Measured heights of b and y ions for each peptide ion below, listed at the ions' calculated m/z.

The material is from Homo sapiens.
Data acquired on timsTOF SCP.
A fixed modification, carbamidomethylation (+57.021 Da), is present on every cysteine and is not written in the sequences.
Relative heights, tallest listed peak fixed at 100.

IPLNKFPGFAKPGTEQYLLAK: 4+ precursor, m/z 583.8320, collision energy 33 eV
331.234 38 y3
444.318 73 y4
566.366 46 b5
607.358 40 b11²⁺
607.381 30 y5
713.434 43 b6
733.406 100 y13²⁺
761.917 80 y14²⁺
810.443 76 y15²⁺
864.483 42 y7
883.977 78 y16²⁺
965.530 35 y8
1022.552 17 y9
1119.604 78 y10
1247.699 37 y11

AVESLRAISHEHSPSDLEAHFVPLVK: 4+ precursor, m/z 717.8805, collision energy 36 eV
420.261 60 y7²⁺
455.779 23 y8²⁺
456.318 53 y4
555.386 50 y5
576.842 47 y10²⁺
597.317 100 b11²⁺
634.356 48 y11²⁺
665.847 66 b12²⁺
677.872 79 y12²⁺
702.455 30 y6
709.363 68 b13²⁺
726.398 56 y13²⁺
727.410 41 b7
769.914 46 y14²⁺
838.444 49 y15²⁺
839.514 39 y7
858.919 64 b16²⁺
902.965 41 y16²⁺
915.461 54 b17²⁺
979.982 47 b18²⁺
1039.594 18 y9

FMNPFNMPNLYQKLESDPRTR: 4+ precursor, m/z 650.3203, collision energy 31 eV
265.164 86 y4²⁺
279.116 54 b2
393.159 100 b3
490.212 42 b4
529.320 44 y4
551.304 79 y9²⁺
615.333 73 y10²⁺
731.379 54 y6
810.429 81 y13²⁺
858.955 67 y14²⁺
860.422 15 y7
924.475 40 y15²⁺
981.497 61 y16²⁺

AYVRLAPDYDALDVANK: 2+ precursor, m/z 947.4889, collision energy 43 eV
235.108 63 b2
261.156 100 y2
431.261 53 y4
490.277 72 b4
546.288 21 y5
659.372 73 y6
674.398 89 b6
886.478 29 b8
1123.527 48 y10

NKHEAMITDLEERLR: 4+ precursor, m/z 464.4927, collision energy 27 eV
243.145 35 b2
287.177 35 y4²⁺
290.646 55 b5²⁺
351.698 38 y5²⁺
380.204 30 b3
408.240 58 y6²⁺
444.304 36 y3
465.754 74 y7²⁺
509.247 12 b4
516.278 77 y8²⁺
572.820 100 y9²⁺
573.347 44 y4
580.284 30 b5
638.340 3 y10²⁺
673.858 40 y11²⁺
702.389 33 y5
711.324 32 b6
738.380 43 y12²⁺
815.473 28 y6
840.922 3 b14²⁺

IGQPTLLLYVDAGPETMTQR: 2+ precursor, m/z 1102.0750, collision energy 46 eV
299.171 75 b3
404.225 78 y3
497.272 35 b5
535.266 26 y4
610.356 62 b6
723.440 100 b7
836.524 67 b8
862.409 55 y7
919.430 45 y8
990.467 86 y9
999.587 53 b9
1098.656 52 b10
1105.494 51 y10
1204.563 70 y11

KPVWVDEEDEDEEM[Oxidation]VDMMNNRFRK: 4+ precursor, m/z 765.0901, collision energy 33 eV
325.223 72 b3
483.259 60 y7²⁺
511.303 49 b4
548.779 55 y8²⁺
549.759 87 b9²⁺
606.292 75 y9²⁺
610.371 69 b5
614.280 74 b10²⁺
655.826 100 y10²⁺
671.794 93 b11²⁺
725.398 44 b6
729.344 71 y11²⁺
736.315 86 b12²⁺
793.865 57 y12²⁺
800.836 84 b13²⁺
854.441 35 b7
858.387 59 y13²⁺
874.354 89 b14²⁺
915.900 76 y14²⁺
980.422 63 y15²⁺
983.483 24 b8
1098.510 21 b9
1471.622 14 b12

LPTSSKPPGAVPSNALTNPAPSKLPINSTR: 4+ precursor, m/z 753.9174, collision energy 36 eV
468.761 47 b10²⁺
477.242 62 y4
486.256 48 b5
508.298 26 y9²⁺
518.295 69 b11²⁺
556.825 42 y10²⁺
614.351 60 b6
640.870 100 y12²⁺
667.359 41 b14²⁺
687.378 15 y6
697.891 76 y13²⁺
702.878 60 b15²⁺
804.957 48 y15²⁺
809.944 65 b17²⁺
840.476 52 y16²⁺
866.965 33 b18²⁺
897.497 35 y17²⁺
936.515 27 b10
941.013 49 y18²⁺
989.539 66 y19²⁺
1035.583 40 b11
1107.100 5 b23²⁺
1112.642 38 y10

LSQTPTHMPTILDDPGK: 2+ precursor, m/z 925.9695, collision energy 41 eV
301.187 73 y3
329.182 100 b3
416.214 42 y4
430.230 55 b4
1550.752 31 b14

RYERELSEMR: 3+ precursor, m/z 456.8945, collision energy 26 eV
303.161 100 b4²⁺
320.172 59 b2
449.214 29 b3
522.234 40 y4
532.262 83 b8²⁺
606.788 100 y9²⁺
635.318 92 y5
764.361 25 y6